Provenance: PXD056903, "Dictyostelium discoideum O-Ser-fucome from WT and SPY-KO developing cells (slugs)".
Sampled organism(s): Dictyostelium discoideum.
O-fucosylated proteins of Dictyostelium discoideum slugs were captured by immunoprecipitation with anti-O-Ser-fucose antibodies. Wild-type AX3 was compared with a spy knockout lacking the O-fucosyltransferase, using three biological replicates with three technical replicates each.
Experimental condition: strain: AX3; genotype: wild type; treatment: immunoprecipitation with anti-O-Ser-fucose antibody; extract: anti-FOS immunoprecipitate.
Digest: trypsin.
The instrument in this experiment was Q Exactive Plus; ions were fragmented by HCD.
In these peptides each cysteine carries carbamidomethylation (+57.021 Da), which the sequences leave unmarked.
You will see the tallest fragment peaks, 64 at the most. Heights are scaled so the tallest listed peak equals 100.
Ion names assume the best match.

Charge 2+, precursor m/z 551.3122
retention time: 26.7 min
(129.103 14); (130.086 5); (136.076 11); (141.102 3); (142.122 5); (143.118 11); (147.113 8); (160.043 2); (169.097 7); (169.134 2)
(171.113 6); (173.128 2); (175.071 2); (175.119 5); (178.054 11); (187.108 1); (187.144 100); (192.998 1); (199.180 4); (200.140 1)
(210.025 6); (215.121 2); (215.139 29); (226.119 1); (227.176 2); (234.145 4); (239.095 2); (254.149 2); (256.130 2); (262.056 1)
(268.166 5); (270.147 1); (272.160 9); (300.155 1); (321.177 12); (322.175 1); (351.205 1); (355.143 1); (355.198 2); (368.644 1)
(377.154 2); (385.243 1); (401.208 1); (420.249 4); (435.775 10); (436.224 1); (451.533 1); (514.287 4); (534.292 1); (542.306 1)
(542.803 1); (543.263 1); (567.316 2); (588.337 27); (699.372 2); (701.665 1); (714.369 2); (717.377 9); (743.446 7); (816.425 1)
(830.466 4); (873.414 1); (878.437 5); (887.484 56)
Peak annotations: y(1) 147.113 | y(2) 234.145 | y(3) 321.177 | y(4) 420.249 | y(6) 588.337 | y(7) 717.377 | y(8) 830.466 | y(9) 887.484 | b(2) 215.139 | b(3) 272.160 | b(4) 385.243 | b(5) 514.287 | y(1)-H2O 129.103 | y(1)-NH3 130.086 | y(7)-H2O 699.372 | b(3)-H2O 254.149 | a(2) 187.144 | precursor-H2O²⁺ 542.306 | precursor-NH3²⁺ 542.803 | PA-CO internal 141.102 | IG-CO internal 143.118 | PA internal 169.097 | IG internal 171.113 | SS internal 175.071 | VS internal 187.108 | PAV internal 268.166 | GLE internal 300.155 | PAVS internal 355.198
Interpretation: TIGLEPAVSSK 0.99
Modified residues: none
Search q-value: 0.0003
Protein: 26S proteasome non-ATPase regulatory subunit 12 (psmD12, Q54UJ0)
Species: Dictyostelium discoideum
Precursor neutral mass: 1100.610 Da